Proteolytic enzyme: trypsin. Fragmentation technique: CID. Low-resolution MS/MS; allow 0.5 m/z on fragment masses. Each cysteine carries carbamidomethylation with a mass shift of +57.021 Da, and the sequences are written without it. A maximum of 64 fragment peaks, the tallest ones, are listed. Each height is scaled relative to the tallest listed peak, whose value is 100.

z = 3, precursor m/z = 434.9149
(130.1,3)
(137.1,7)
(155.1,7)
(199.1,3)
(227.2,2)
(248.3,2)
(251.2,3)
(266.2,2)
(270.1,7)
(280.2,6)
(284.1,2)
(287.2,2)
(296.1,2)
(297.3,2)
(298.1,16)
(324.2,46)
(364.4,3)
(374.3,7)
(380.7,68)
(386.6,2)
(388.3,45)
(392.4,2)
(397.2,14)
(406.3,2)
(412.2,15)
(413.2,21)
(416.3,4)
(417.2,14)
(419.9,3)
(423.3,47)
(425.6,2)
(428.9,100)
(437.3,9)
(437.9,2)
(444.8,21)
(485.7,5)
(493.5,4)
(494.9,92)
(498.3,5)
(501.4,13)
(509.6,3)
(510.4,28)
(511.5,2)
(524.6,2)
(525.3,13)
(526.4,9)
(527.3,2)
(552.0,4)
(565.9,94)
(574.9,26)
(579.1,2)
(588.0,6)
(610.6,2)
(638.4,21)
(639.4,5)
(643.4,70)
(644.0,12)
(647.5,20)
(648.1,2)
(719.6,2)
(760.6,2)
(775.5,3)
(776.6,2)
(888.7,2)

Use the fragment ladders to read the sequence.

The 3+ precursor at m/z 434.9149 corresponds to a neutral mass of 1301.723 Da.

y series, C-terminal residue first, counted from water plus a proton (19.018):
y ion 155.1: +136.1 = an unassigned stretch
y ion 284.1: +129.0 = E
y ion 510.4: +226.3 = a gap that may be E + P, or L/I + L/I (this step gives no order)
y ion 647.5: +137.1 = H
y ion 760.6: +113.1 = L/I
End of the y ladder to MH+: 542.1 = an unassigned stretch

So far the sequence reads [542.1 Da]LH[226.3 Da]E[136.1 Da], with masses in place of the unread parts. Any L could be I.

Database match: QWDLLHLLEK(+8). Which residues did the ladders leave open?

- QWDL: calculated 542.249, observed 542.1
- LL: calculated 226.168, observed 226.3
- K(+8): calculated 136.109, observed 136.1
The peptide's calculated mass is 1301.722 Da.

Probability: 0.99
Fragment assignments:
y1: 155.1
y2: 284.1
y3²⁺: 199.1
y4: 510.4
y5: 647.5
y5²⁺: 324.2
y6: 760.6
y6²⁺: 380.7
y7²⁺: 437.3
y8²⁺: 494.9
y9²⁺: 588.0
b9²⁺: 574.9
y1-H2O: 137.1
y2-H2O: 266.2
b2-NH3: 298.1
b3-H2O: 412.2
b3-NH3: 413.2
b4-H2O: 525.3
b5-H2O: 638.4
b6-H2O: 775.5
b6-H2O²⁺: 388.3
b7-H2O²⁺: 444.8
b8-H2O²⁺: 501.4
b9-H2O²⁺: 565.9
a2: 287.2
y3 or b6²⁺: 397.2
y4 M+1: 511.5
b6-H2O M+1: 776.6